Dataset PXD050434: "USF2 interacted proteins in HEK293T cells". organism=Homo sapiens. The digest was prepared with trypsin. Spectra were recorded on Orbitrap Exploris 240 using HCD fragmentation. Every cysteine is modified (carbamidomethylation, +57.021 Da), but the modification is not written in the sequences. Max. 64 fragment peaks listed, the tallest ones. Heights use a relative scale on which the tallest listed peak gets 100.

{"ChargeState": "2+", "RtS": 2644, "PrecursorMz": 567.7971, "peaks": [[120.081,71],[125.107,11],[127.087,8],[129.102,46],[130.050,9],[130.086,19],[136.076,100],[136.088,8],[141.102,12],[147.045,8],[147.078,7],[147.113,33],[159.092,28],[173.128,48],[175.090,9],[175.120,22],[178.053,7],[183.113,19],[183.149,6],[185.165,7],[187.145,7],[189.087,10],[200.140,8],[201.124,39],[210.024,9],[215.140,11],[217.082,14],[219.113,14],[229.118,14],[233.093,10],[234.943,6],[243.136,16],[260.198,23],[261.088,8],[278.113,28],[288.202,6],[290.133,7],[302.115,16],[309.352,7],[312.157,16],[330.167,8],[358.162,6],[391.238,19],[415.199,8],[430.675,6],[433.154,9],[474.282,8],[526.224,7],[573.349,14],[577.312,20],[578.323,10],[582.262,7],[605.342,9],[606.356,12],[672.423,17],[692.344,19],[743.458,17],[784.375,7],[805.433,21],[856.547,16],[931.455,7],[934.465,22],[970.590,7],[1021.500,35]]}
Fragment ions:
- 173.128: a2
- 129.102: y1-H2O
- 201.124: b2
- 1021.500: y8
- 147.113: y1
- 159.092: immonium W
- 260.198: y2
- 934.465: y7
- 805.433: y6
- 577.312: y4
- 183.113: b2-H2O
- 692.344: y5
- 130.086: y1-NH3
- 391.238: y3
- 312.157: b3-H2O
- 433.154: DWM internal
- 330.167: b3
- 415.199: LDW internal
- 358.162: ELD internal
Top candidate: LSELDWMLK, 99%
Modified residues: none | Formula: C52H83N11O15S | Theoretical neutral mass: 1133.5791 Da | Error: +0.5 ppm | Share of listed intensity explained: 41% | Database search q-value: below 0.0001 | Protein's organism: Homo sapiens | Observed mass: 1133.580 Da | Stretches of unproven order: none